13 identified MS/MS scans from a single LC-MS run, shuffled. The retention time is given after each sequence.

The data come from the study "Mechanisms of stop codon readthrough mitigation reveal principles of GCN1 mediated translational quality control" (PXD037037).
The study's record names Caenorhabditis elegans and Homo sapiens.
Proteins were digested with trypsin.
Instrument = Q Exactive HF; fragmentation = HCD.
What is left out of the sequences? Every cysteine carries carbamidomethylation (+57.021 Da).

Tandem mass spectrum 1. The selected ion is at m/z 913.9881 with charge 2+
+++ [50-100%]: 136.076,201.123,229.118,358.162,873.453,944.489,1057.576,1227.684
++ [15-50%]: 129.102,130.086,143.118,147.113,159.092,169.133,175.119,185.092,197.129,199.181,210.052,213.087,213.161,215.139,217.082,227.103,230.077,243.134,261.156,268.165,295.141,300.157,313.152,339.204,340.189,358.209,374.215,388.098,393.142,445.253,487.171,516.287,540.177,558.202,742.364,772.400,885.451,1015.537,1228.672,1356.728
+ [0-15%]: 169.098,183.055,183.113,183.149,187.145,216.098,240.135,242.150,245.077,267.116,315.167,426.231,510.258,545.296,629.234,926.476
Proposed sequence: IDELEGLLATQQAAAQR (99%)
Annotated peaks:
| m/z | ion |
|---|---|
| 944.489 | y9 |
| 1057.576 | y10 |
| 873.453 | y8 |
| 358.162 | b3 |
| 1227.684 | y12 |
| 229.118 | b2 |
| 201.123 | a2 |
| 175.119 | y1 |
| 1356.728 | y13 |
| 772.400 | y7 |
| 516.287 | y5 |
| 300.157 | LEG internal |
| 374.215 | y3 |
| 445.253 | y4 |
| 926.476 | y9-H2O |
Elution time: 129.6 minutes

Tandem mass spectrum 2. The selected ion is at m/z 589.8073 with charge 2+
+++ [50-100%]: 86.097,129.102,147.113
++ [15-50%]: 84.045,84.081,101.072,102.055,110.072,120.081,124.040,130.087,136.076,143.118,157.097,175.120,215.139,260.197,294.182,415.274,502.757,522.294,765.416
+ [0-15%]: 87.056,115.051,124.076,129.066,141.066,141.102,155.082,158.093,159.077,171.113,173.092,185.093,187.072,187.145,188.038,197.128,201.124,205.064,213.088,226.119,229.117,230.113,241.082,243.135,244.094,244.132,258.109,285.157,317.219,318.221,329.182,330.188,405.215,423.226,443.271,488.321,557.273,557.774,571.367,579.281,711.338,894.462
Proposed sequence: GVQEGSVVEFK (99%)
Annotated peaks:
| m/z | ion |
|---|---|
| 129.102 | a2 |
| 147.113 | y1 |
| 101.072 | immonium Q |
| 120.081 | immonium F |
| 294.182 | y2 |
| 102.055 | immonium E |
| 84.081 | immonium K-NH3 |
| 130.087 | y1-NH3 |
| 157.097 | b2 |
| 502.757 | y9-H2O++ |
| 84.045 | immonium E-H2O |
| 765.416 | y7 |
| 522.294 | y4 |
| 226.119 | GSV-H2O internal |
| 423.226 | y3 |
| 405.215 | y3-H2O |
| 285.157 | b3 |
| 894.462 | y8 |
| 244.132 | GSV internal |
Elution time: 72.2 minutes

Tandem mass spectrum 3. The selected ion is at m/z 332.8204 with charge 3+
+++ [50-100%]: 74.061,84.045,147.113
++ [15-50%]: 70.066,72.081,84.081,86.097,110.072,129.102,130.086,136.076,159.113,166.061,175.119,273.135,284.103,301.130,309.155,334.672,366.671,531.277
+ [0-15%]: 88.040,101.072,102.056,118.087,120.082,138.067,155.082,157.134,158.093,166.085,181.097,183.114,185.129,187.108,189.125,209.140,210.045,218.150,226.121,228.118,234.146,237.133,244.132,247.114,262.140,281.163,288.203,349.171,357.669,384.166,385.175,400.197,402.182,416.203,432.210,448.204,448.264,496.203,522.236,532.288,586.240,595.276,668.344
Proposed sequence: TYHVM(ox)SDK (99%)
Annotated peaks:
| m/z | ion |
|---|---|
| 147.113 | y1 |
| 74.061 | y1++ |
| 129.102 | y1-H2O |
| 130.086 | y1-NH3 |
| 301.130 | YH internal |
| 84.081 | immonium K-NH3 |
| 110.072 | immonium H |
| 366.671 | y6++ |
| 136.076 | immonium Y |
| 334.672 | y6-CH4SO++ |
| 72.081 | immonium V |
| 531.277 | y5-CH4SO |
| 273.135 | YH-CO internal |
| 349.171 | y3 |
| 432.210 | y4-CH4SO |
| 595.276 | y5 |
| 416.203 | y7-CH4SO++ |
| 237.133 | HV internal |
| 262.140 | y2 |
| 400.197 | YHV internal |
| 209.140 | HV-CO internal |
| 496.203 | y4 |
| 448.204 | y7++ |
| 88.040 | immonium D |
| 384.166 | b3-H2O |
| 166.085 | y3-H2O++ |
| 402.182 | b3 |
| 357.669 | y6-H2O++ |
| 247.114 | VM(ox) internal |
| 244.132 | y2-H2O |
Elution time: 11.4 minutes

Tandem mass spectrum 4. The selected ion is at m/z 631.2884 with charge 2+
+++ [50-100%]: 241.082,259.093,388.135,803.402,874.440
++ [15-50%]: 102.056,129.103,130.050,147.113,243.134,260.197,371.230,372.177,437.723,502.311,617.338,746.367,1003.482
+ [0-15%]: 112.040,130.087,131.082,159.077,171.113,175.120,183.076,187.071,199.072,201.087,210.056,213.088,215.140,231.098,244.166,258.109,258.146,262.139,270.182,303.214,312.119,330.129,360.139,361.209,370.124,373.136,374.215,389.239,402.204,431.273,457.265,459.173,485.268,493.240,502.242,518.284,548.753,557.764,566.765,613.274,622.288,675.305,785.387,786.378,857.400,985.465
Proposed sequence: (ac)-SEEAGEDAQRK (99%)
Annotated peaks:
| m/z | ion |
|---|---|
| 241.082 | b2-H2O |
| 259.093 | b2 |
| 803.402 | y7 |
| 874.440 | y8 |
| 388.135 | b3 |
| 102.056 | a1 |
| 130.050 | b1 |
| 437.723 | y8++ |
| 502.311 | y4 |
| 617.338 | y5 |
| 129.103 | y1-H2O |
| 147.113 | y1 |
| 1003.482 | y9 |
| 493.240 | y9-H2O++ |
| 402.204 | y7++ |
| 459.173 | b4 |
| 231.098 | a2 |
| 557.764 | y10-H2O++ |
| 502.242 | y9++ |
| 370.124 | b3-H2O |
| 622.288 | precursor-H2O++ |
| 159.077 | GE-CO internal |
| 431.273 | y3 |
| 566.765 | y10++ |
| 130.087 | y1-NH3 |
| 303.214 | y2 |
| 187.071 | GE internal |
| 360.139 | a3 |
| 258.109 | EAG internal |
| 312.119 | EEA-H2O internal |
| 786.378 | y7-NH3 |
| 330.129 | EEA internal |
| 785.387 | y7-H2O |
| 985.465 | y9-H2O |
| 201.087 | EA internal |
| 373.136 | AGED internal |
| 183.076 | EA-H2O internal |
Elution time: 16.7 minutes

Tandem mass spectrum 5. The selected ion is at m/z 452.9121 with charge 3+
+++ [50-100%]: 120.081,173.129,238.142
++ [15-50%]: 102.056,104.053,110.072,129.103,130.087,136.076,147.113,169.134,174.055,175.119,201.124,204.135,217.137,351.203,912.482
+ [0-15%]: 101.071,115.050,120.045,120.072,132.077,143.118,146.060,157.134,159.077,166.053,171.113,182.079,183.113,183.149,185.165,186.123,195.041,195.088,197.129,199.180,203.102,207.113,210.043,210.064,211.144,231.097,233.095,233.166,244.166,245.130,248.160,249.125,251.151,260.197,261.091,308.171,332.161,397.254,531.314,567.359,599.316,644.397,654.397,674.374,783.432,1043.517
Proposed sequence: ISLMEESIGHLK (99%)
Annotated peaks:
| m/z | ion |
|---|---|
| 173.129 | a2 |
| 201.124 | b2 |
| 129.103 | y1-H2O |
| 147.113 | y1 |
| 110.072 | immonium H |
| 130.087 | y1-NH3 |
| 104.053 | immonium M |
| 912.482 | y8 |
| 102.056 | immonium E |
| 260.197 | y2 |
| 654.397 | y6 |
| 1043.517 | y9 |
| 783.432 | y7 |
| 332.161 | SLM internal |
| 308.171 | IGH internal |
| 567.359 | y5 |
| 183.113 | b2-H2O |
| 397.254 | y3 |
Elution time: 104.5 minutes

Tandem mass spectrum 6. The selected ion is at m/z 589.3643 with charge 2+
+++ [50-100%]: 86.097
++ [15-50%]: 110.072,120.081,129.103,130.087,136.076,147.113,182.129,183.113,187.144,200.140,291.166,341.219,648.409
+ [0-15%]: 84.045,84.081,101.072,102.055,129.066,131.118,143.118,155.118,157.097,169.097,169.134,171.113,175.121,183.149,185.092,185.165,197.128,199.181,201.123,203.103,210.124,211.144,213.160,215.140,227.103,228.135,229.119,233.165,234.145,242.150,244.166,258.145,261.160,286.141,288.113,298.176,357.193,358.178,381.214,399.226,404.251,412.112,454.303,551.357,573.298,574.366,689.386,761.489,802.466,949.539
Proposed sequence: TTLTLPPPLPK (98%)
Annotated peaks:
| m/z | ion |
|---|---|
| 86.097 | immonium L/I |
| 648.409 | y6 |
| 129.103 | y1-H2O |
| 147.113 | y1 |
| 130.087 | y1-NH3 |
| 551.357 | y5 |
| 244.166 | y2 |
| 84.081 | immonium K-NH3 |
| 203.103 | b2 |
| 399.226 | b4-H2O |
| 298.176 | b3-H2O |
| 185.092 | b2-H2O |
| 454.303 | y4 |
| 761.489 | y7 |
Elution time: 121.2 minutes

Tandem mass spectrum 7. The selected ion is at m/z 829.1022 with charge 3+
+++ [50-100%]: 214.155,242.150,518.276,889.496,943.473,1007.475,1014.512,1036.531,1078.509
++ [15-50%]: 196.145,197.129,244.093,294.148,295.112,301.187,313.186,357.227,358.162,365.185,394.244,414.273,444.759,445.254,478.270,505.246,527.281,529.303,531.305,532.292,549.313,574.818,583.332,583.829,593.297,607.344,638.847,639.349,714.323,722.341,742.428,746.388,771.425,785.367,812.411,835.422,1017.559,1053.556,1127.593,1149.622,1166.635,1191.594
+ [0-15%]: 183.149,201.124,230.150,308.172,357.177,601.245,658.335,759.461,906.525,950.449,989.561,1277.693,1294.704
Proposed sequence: QIAVHPIFM(ox)IQIAGDLEDLAM(ox)K (99%)
Annotated peaks:
| m/z | ion |
|---|---|
| 518.276 | b9-H2O++ |
| 1078.509 | y10 |
| 1014.512 | y10-CH4SO |
| 889.496 | b8-NH3 |
| 214.155 | a2 |
| 1007.475 | y9 |
| 1036.531 | b9-NH3 |
| 943.473 | y9-CH4SO |
| 242.150 | b2 |
| 1053.556 | b9 |
| 365.185 | y3 |
| 527.281 | b9++ |
| 294.148 | y2 |
| 742.428 | b7-NH3 |
| 531.305 | b5-H2O |
| 444.759 | b8-H2O++ |
| 1191.594 | y11 |
| 549.313 | b5 |
| 478.270 | y4 |
| 1127.593 | y11-CH4SO |
| 593.297 | y5 |
| 532.292 | b5-NH3 |
| 1166.635 | b10 |
| 639.349 | b11-H2O++ 13C |
| 722.341 | y6 |
| 638.847 | b11-H2O++ |
| 835.422 | y7 |
| 1149.622 | b10-NH3 |
| 583.829 | b10++ |
| 295.112 | FM(ox) internal |
| 301.187 | y3-CH4SO |
| 771.425 | y7-CH4SO |
| 414.273 | y4-CH4SO |
| 313.186 | b3 |
| 445.254 | b8-NH3++ |
| 505.246 | PIFM(ox) internal |
| 358.162 | DLE internal |
| 574.818 | b10-H2O++ |
| 394.244 | b4-H2O |
| 244.093 | AGD internal |
| 746.388 | PIFM(ox)IQ internal |
| 1294.704 | b11 |
| 989.561 | b9-CH4SO |
| 357.177 | IAGD internal |
| 950.449 | y8 |
| 906.525 | b8 |
| 308.172 | AVH internal |
| 759.461 | b7 |
| 230.150 | y2-CH4SO |
Elution time: 142.3 minutes

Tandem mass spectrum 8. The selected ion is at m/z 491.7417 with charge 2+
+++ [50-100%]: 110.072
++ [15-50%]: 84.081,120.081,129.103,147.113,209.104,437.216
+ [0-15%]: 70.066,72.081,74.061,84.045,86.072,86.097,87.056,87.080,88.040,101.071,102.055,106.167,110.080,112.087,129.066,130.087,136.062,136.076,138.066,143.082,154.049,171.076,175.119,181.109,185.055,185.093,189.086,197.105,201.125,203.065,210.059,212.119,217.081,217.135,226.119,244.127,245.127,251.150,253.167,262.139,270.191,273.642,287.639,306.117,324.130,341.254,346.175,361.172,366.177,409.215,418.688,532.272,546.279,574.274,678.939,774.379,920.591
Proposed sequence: HADIHFDK (99%)
Annotated peaks:
| m/z | ion |
|---|---|
| 110.072 | immonium H |
| 129.103 | y1-H2O |
| 437.216 | b4 |
| 120.081 | immonium F |
| 147.113 | y1 |
| 209.104 | b2 |
| 84.081 | immonium K-NH3 |
| 130.087 | y1-NH3 |
| 262.139 | y2 |
| 418.688 | b7++ |
| 181.109 | a2 |
| 287.639 | b5++ |
| 409.215 | y3 |
| 86.097 | immonium L/I |
| 546.279 | a5 |
| 324.130 | b3 |
| 574.274 | b5 |
| 366.177 | DIH internal |
| 273.642 | y4++ |
| 251.150 | IH internal |
| 774.379 | y6 |
| 306.117 | b3-H2O |
| 361.172 | b6++ |
| 88.040 | immonium D |
| 244.127 | y2-H2O |
Elution time: 24.8 minutes

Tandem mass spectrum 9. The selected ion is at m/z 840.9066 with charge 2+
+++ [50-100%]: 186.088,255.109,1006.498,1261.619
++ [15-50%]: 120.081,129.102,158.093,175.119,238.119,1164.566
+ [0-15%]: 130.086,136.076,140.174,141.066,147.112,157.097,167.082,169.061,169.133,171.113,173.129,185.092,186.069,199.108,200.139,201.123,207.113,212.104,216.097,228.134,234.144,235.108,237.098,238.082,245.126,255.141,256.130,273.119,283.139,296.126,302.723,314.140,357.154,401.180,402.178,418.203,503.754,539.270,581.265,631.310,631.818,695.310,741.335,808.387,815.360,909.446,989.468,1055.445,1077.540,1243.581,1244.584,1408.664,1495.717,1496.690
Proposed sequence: NASFPSAPTINYNER (99%)
Annotated peaks:
| m/z | ion |
|---|---|
| 1261.619 | y11 |
| 255.109 | b3-H2O |
| 1006.498 | y8 |
| 186.088 | b2 |
| 158.093 | a2 |
| 1164.566 | y10 |
| 120.081 | immonium F |
| 238.119 | PSA-H2O internal |
| 175.119 | y1 |
| 273.119 | b3 |
| 167.082 | PS-H2O internal |
| 402.178 | b4-H2O |
| 1077.540 | y9 |
| 695.310 | y5 |
| 136.076 | immonium Y |
| 185.092 | PS internal |
| 503.754 | y8++ |
| 1408.664 | y12 |
| 245.126 | a3 |
| 631.310 | y11++ |
| 169.061 | b2-NH3 |
| 157.097 | PS-CO internal |
| 200.139 | IN-CO internal |
| 989.468 | y8-NH3 |
| 1495.717 | y13 |
| 256.130 | PSA internal |
| 207.113 | SF-CO internal |
| 199.108 | PT internal |
| 1244.584 | y11-NH3 |
| 581.265 | y4 |
| 909.446 | y7 |
| 808.387 | y6 |
| 418.203 | y3 |
| 539.270 | y9++ |
| 235.108 | SF internal |
| 401.180 | y3-NH3 |
| 171.113 | PT-CO internal |
| 228.134 | IN internal |
Elution time: 99.1 minutes

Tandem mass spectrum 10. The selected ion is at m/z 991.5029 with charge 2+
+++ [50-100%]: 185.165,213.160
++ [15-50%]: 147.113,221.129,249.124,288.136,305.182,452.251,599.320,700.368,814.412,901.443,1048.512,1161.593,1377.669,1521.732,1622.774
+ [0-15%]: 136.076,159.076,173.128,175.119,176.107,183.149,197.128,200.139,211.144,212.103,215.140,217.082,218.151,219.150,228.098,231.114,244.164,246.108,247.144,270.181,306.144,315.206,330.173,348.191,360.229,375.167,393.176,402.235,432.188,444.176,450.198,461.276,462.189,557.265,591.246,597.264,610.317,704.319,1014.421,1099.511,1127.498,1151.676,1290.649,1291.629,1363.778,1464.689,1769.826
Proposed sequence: IVFTGSSELFSNTFFSAK (99%)
Annotated peaks:
| m/z | ion |
|---|---|
| 213.160 | b2 |
| 185.165 | a2 |
| 1048.512 | y9 |
| 901.443 | y8 |
| 452.251 | y4 |
| 305.182 | y3 |
| 249.124 | FT internal |
| 1161.593 | y10 |
| 221.129 | FT-CO internal |
| 599.320 | y5 |
| 147.113 | y1 |
| 1521.732 | y14 |
| 700.368 | y6 |
| 814.412 | y7 |
| 288.136 | FTG-H2O internal |
| 1377.669 | y12 |
| 1622.774 | y15 |
| 1290.649 | y11 |
| 218.151 | y2 |
| 360.229 | b3 |
| 231.114 | FT-H2O internal |
| 219.150 | VF-CO internal |
| 247.144 | VF internal |
| 1769.826 | y16 |
| 217.082 | SE internal |
| 159.076 | TG internal |
| 246.108 | TGS internal |
| 228.098 | TGS-H2O internal |
| 450.198 | FSNT internal |
| 393.176 | FTGS internal |
| 461.276 | b4 |
| 200.139 | y2-H2O |
| 306.144 | FTG internal |
| 348.191 | VFT internal |
Elution time: 142.6 minutes

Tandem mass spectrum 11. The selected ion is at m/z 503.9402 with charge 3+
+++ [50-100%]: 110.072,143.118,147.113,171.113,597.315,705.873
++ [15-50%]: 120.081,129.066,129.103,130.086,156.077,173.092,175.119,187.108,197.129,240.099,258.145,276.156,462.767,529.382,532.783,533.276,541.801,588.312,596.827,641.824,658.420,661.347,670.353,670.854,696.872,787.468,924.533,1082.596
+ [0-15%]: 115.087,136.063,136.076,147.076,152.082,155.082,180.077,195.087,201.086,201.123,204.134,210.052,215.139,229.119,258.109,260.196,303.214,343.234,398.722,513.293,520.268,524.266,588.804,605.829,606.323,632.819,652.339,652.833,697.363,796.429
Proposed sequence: VAEQGTHEELLRK (99%)
Annotated peaks:
| m/z | ion |
|---|---|
| 143.118 | a2 |
| 597.315 | y10-NH3++ |
| 705.873 | y12++ |
| 171.113 | b2 |
| 110.072 | immonium H |
| 147.113 | y1 |
| 661.347 | y11-H2O++ |
| 129.103 | y1-H2O |
| 462.767 | y7++ |
| 541.801 | y9++ |
| 787.468 | y6 |
| 670.854 | y11++ 13C |
| 670.353 | y11++ |
| 596.827 | y10-H2O++ |
| 924.533 | y7 |
| 173.092 | AE-CO internal |
| 130.086 | y1-NH3 |
| 1082.596 | y9 |
| 658.420 | y5 |
| 529.382 | y4 |
| 240.099 | EQ-H2O internal |
| 696.872 | y12-H2O++ |
| 201.086 | AE internal |
| 605.829 | y10++ |
| 303.214 | y2 |
| 258.109 | EQ internal |
| 697.363 | y12-NH3++ |
| 513.293 | y8++ |
Elution time: 31.4 minutes

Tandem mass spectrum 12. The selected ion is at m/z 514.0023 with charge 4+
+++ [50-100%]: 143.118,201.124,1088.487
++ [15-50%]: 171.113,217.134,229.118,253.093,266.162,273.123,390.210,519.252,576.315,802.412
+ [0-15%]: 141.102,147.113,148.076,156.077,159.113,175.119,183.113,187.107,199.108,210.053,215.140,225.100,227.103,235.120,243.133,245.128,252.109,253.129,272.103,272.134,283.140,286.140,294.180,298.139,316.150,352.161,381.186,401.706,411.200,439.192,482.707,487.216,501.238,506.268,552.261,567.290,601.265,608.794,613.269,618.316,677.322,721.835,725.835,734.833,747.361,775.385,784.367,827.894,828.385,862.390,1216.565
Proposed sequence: AVDLSVDHKPEDEVETNR (99%)
Annotated peaks:
| m/z | ion |
|---|---|
| 201.124 | LS internal |
| 143.118 | a2 |
| 1088.487 | y9 |
| 519.252 | y4 |
| 390.210 | y3 |
| 229.118 | DL internal |
| 253.093 | DH internal |
| 171.113 | b2 |
| 266.162 | HK internal |
| 199.108 | PE-CO internal |
| 227.103 | PE internal |
| 827.894 | y14++ |
| 175.119 | y1 |
| 618.316 | y5 |
| 159.113 | SV-CO internal |
| 747.361 | y6 |
| 298.139 | DLS-H2O internal |
| 439.192 | SVDH internal |
| 381.186 | DHK internal |
| 862.390 | y7 |
| 677.322 | y11++ |
| 552.261 | y14+++ |
| 286.140 | b3 |
| 501.238 | y4-H2O |
| 487.216 | y8-H2O++ |
| 608.794 | y10++ |
| 316.150 | DLS internal |
| 734.833 | y12++ |
| 183.113 | LS-H2O internal |
| 272.134 | y2-NH3 |
| 187.107 | SV internal |
| 225.100 | DH-CO internal |
| 352.161 | VDH internal |
| 784.367 | y13++ |
| 725.835 | y12-H2O++ |
Elution time: 62.6 minutes

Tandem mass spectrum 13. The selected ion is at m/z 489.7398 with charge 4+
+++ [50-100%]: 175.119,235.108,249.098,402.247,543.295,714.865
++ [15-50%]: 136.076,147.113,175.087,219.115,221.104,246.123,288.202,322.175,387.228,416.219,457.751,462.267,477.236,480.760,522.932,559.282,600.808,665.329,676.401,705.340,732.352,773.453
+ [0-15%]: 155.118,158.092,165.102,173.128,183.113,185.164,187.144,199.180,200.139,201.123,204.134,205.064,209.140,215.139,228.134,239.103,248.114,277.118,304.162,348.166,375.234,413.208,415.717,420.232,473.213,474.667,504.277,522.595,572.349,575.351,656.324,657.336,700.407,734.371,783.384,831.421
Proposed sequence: DFQHVEDNRDQGLNIR (99%)
Annotated peaks:
| m/z | ion |
|---|---|
| 235.108 | a2 |
| 543.295 | y9++ |
| 175.119 | y1 |
| 714.865 | y12++ |
| 402.247 | y3 |
| 665.329 | y11++ |
| 600.808 | y10++ |
| 288.202 | y2 |
| 522.932 | y13+++ 13C |
| 522.595 | y13+++ |
| 656.324 | y11-H2O++ |
| 158.092 | y1-NH3 |
| 783.384 | y13++ |
| 700.407 | y6 |
| 572.349 | y5 |
Elution time: 69.1 minutes